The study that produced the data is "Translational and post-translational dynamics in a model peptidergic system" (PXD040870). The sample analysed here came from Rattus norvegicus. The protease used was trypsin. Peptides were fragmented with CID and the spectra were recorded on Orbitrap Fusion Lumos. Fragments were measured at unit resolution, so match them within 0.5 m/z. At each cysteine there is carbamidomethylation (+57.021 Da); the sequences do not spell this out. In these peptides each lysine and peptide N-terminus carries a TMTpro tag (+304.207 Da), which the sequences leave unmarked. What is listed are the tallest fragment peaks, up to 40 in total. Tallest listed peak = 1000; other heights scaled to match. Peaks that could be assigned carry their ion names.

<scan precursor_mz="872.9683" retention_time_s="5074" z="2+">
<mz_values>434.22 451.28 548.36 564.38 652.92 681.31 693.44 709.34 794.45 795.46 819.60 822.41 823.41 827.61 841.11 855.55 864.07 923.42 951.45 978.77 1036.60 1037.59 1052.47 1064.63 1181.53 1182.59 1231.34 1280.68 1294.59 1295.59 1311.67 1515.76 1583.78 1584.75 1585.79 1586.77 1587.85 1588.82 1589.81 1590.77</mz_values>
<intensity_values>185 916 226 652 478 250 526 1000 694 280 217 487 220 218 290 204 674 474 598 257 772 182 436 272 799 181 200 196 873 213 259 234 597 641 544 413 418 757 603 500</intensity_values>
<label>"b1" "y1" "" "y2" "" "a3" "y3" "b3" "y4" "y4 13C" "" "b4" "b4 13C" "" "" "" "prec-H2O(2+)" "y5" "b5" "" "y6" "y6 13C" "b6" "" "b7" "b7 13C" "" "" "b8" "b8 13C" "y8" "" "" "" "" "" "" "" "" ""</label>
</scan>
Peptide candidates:
1. ECDLETELK (0.99)
Modifications: only the fixed ones
Calculated monoisotopic mass: 1743.9210 Da
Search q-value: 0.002
From protein: Golgin subfamily A member 4 (Golga4, Q5U4E6)
Taxon: Rattus norvegicus
Measured neutral mass: 1743.922 Da